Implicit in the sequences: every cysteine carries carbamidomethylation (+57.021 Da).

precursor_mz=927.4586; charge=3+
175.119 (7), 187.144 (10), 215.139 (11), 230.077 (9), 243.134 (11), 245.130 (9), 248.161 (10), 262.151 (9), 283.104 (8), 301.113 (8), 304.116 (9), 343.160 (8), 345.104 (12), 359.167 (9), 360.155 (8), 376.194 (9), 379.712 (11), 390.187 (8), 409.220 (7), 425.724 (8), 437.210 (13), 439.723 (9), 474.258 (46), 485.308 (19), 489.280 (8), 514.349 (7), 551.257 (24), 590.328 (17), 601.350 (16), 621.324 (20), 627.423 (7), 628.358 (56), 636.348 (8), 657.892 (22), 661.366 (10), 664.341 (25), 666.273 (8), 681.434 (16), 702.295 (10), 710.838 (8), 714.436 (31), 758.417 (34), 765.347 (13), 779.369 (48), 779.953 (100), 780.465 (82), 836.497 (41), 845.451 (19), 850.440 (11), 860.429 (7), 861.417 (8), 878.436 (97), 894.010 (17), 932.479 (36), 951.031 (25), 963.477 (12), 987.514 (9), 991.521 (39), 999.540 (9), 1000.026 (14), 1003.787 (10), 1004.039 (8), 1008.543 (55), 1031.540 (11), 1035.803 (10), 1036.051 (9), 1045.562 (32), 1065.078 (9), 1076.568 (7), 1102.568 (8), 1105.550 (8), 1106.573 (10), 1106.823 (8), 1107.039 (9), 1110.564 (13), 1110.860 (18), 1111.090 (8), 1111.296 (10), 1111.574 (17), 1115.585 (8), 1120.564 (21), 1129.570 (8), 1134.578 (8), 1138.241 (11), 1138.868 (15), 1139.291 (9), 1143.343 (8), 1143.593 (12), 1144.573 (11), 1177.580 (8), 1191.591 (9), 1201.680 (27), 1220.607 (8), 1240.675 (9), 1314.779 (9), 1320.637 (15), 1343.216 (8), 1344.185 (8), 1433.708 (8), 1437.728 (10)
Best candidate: MRNIIPFDQMTIEDLNEVFPETK
ID confidence: 90%
Mods: none
Chemical formula: C123H194N30O39S2
Calculated mass: 2779.3561 Da
Precursor mass error: -0.8 ppm
Protein: ATP synthase peripheral stalk subunit d, mitochondrial (ATP5PD, P13620)
Species: Bos taurus
Marked peaks: 628.358 is b5 | 474.258 is y4 | 621.324 is y5 | 1320.637 is y11 | 963.477 is y8 | 248.161 is y2 | 1191.591 is y10 | 987.514 is b8 | 1115.585 is b9 | 1433.708 is y12 | 1076.568 is y9

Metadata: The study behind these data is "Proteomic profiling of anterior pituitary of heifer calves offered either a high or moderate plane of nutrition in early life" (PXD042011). Sampled organism(s): Bos taurus. The study asks how an enhanced plane of nutrition in early life affects the anterior pituitary proteome of heifer calves. Calves were fed a high or moderate plane of nutrition from 3 to 21 weeks of age. Anterior pituitary tissue was then harvested for label-free proteomics. Frozen pituitary tissue was bead-homogenised and the protein extracted, then digested with the PreOmics iST kit. Label-free LC-MS/MS used an M-Class UPLC coupled to a Q Exactive HF-X in random order. Proteins were quantified with MaxQuant. Recorded for this sample: material: anterior pituitary; time: 21 weeks of age. Digested with trypsin. The fragments were produced by HCD.